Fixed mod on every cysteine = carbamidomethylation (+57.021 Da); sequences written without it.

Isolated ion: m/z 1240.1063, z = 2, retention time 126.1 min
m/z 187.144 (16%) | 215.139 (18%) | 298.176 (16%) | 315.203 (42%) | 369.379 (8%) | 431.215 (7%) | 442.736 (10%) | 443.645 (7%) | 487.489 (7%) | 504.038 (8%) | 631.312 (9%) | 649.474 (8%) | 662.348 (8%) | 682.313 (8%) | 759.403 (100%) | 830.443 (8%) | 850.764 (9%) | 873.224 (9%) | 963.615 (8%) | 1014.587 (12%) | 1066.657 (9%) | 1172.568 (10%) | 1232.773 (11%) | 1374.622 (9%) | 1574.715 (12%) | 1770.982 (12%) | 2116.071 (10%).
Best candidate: TLTLTDFLAEDSGGNNAPPSYPAK, 90%
Mods: none | Calculated monoisotopic mass: 2478.1914 Da | Precursor error: +2.7 ppm | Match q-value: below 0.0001 | Observed mass: 2478.198 Da
Fragment assignments:
m/z 187.144 (16%) (a2) | 215.139 (18%) (b2) | 298.176 (16%) (b3-H2O) | 315.203 (42%) (y3) | 369.379 (8%) (none) | 431.215 (7%) (int TLTD) | 442.736 (10%) (none) | 443.645 (7%) (none) | 487.489 (7%) (none) | 504.038 (8%) (none) | 631.312 (9%) (none) | 649.474 (8%) (none) | 662.348 (8%) (y6) | 682.313 (8%) (none) | 759.403 (100%) (y7) | 830.443 (8%) (y8) | 850.764 (9%) (none) | 873.224 (9%) (none) | 963.615 (8%) (none) | 1014.587 (12%) (none) | 1066.657 (9%) (none) | 1172.568 (10%) (y12) | 1232.773 (11%) (none) | 1374.622 (9%) (y14) | 1574.715 (12%) (y16) | 1770.982 (12%) (none) | 2116.071 (10%) (none).

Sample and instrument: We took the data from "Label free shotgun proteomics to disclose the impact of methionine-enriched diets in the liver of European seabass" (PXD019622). This sample is of Dicentrarchus labrax origin. Experimental condition: material: liver; time: 85 days of feeding. Protease: trypsin. The experiment used Q Exactive as its mass spectrometer.